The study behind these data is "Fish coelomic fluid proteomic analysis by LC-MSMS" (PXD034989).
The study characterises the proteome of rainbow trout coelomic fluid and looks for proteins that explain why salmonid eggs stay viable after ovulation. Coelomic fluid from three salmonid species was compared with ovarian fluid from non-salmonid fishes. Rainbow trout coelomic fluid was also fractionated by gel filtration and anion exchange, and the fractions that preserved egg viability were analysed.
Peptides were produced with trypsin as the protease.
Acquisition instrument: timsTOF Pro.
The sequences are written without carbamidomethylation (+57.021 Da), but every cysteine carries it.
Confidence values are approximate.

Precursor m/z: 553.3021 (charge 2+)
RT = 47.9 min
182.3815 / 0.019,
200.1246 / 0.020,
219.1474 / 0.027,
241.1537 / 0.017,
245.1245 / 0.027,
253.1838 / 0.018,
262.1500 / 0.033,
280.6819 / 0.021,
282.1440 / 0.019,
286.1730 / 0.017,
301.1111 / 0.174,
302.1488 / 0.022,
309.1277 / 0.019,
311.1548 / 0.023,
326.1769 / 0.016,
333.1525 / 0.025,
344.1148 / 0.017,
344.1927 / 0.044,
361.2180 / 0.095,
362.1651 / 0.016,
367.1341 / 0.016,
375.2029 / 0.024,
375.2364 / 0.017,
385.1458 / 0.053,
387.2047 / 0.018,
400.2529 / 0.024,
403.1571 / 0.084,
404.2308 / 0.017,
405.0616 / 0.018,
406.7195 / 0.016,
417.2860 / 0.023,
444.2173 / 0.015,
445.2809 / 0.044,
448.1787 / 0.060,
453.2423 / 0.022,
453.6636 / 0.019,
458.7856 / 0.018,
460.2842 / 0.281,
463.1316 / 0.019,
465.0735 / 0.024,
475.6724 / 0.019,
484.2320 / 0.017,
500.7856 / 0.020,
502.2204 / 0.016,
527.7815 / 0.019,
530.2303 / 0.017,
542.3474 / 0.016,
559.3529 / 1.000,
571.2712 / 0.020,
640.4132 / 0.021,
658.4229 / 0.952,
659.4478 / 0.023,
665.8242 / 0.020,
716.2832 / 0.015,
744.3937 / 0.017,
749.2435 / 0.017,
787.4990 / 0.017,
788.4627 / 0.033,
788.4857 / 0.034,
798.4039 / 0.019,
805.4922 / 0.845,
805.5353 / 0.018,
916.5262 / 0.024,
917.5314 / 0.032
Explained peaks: 262.1500 [y2], 361.2180 [y3], 460.2842 [y4], 559.3529 [y5], 658.4229 [y6], 805.4922 [y7], 301.1111 [b3], 448.1787 [b4], 245.1245 [y2-NH3], 344.1927 [y3-NH3], 640.4132 [y6-H2O], 788.4627 [y7-NH3], 916.5262 [y8-NH3], 530.2303 [b5-NH3], 286.1730 [VVS internal], 333.1525 [GQF internal], 375.2029 [QFV internal], 445.2809 [FVVV internal]
Best hit: DGQFVVVVSR [99%]
Elemental formula: C49H80N14O15
Monoisotopic mass: 1104.5928 Da
Matched intensity: 79%
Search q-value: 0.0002